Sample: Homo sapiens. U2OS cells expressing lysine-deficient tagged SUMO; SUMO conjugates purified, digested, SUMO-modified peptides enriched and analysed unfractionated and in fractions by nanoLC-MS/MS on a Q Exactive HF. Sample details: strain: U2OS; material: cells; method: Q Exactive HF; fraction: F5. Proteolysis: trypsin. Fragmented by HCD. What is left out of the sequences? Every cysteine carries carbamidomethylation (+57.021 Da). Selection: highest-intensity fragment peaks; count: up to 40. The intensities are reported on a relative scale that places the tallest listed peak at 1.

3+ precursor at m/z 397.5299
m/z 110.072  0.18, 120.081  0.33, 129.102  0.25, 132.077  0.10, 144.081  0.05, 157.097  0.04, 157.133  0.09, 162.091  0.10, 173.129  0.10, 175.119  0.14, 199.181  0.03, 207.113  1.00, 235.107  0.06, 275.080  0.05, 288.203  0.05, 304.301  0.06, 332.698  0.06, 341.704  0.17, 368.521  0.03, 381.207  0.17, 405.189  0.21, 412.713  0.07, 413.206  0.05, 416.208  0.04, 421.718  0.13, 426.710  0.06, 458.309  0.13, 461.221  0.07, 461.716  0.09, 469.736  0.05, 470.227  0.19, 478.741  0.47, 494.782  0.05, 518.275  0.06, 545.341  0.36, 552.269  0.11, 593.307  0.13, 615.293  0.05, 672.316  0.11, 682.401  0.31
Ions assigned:
- 175.119: y1 +R
- 288.203: y2 +I
- 458.309: y4 +GL
- 545.341: y5 +S
- 682.401: y6 +H
- 341.704: y6²⁺
- 421.718: y7²⁺ +C
- 478.741: y8²⁺ +N
- 552.269: y9²⁺ +F
- 368.521: y9³⁺
- 235.107: b2 +SF
- 332.698: y6-H2O²⁺
- 412.713: y7-H2O²⁺
- 413.206: y7-NH3²⁺
- 469.736: y8-H2O²⁺
- 470.227: y8-NH3²⁺
- 207.113: a2
- 275.080: NC internal
- 110.072: imm H
- 120.081: imm F
Assignment: SFNCHSGLIR
Estimated confidence: 99%
Modifications: only the fixed ones
Precursor mass error: +1.4 ppm
Intensity explained: 68%
Bonds covered: 8 of 9
Species: Homo sapiens
Neutral mass: 1189.568 Da
Residues whose order the peaks leave open: G7-L8